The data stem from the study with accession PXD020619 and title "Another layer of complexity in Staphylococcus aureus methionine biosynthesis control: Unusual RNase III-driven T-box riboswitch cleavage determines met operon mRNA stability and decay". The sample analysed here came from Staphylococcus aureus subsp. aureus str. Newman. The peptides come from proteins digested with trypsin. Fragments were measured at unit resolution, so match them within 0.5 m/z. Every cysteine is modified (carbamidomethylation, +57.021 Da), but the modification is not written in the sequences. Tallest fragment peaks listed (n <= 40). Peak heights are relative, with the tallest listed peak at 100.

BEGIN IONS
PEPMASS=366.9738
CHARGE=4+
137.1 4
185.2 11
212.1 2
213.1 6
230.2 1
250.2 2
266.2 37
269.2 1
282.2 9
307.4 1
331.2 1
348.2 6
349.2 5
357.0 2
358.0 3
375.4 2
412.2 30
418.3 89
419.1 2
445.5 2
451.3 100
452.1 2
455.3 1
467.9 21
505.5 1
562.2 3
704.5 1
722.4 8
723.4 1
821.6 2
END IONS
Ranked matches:
  LVENIK(+8)NDLK(+8)PR(+10), 0.75
  LVENIK(+8)NDIK(+8)PR(+10), 0.20
Leucine and isoleucine cannot be told apart here.
Matched peaks (best match): [(185.2, "y1"), (213.1, "b2"), (266.2, "y4(2+)"), (282.2, "y2"), (418.3, "y3"), (419.1, "y3 M+1"), (451.3, "y11(3+)"), (467.9, "b8(2+)"), (562.2, "y9(2+)")]